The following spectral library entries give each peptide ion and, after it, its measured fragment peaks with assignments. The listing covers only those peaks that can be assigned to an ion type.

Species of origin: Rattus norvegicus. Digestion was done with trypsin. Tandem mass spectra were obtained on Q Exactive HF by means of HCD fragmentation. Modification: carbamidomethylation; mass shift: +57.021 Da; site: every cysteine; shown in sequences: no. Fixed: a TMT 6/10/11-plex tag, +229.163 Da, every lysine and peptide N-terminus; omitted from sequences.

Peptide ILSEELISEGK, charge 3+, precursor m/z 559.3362
1) 801.457 | 999 "b5"
2) 649.374 | 934 "y4"
3) 433.298 | 811 "y2"
4) 914.541 | 515 "b6"
5) 376.276 | 456 "y1"
6) 562.339 | 294 "y3"
7) 672.416 | 267 "b4"
8) 230.171 | 199 "cleaved tag"
9) 102.055 | 159 "imm. E"
10) 217.083 | 130 "internal SE"
11) 762.457 | 119 "y5"
12) 189.088 | 104 "internal SE-CO"
13) 456.340 | 92 "b2"
14) 201.124 | 80 "internal LS"
15) 343.255 | 75 "b1"
16) 773.462 | 70 "a5"
17) 886.541 | 63 "a6"
18) 543.370 | 55 "b3"
19) 631.362 | 52 "y4-H2O"
20) 987.565 | 48 "y7-NH3"
21) 199.071 | 36 "internal SE-H2O"
22) 315.260 | 33 "a1"
23) 173.129 | 26 "internal LS-CO"
24) 1096.652 | 24 "b8-H2O"
25) 259.092 | 23 "internal EE"
26) 525.360 | 22 "b3-H2O"
Estimated confidence: 0.99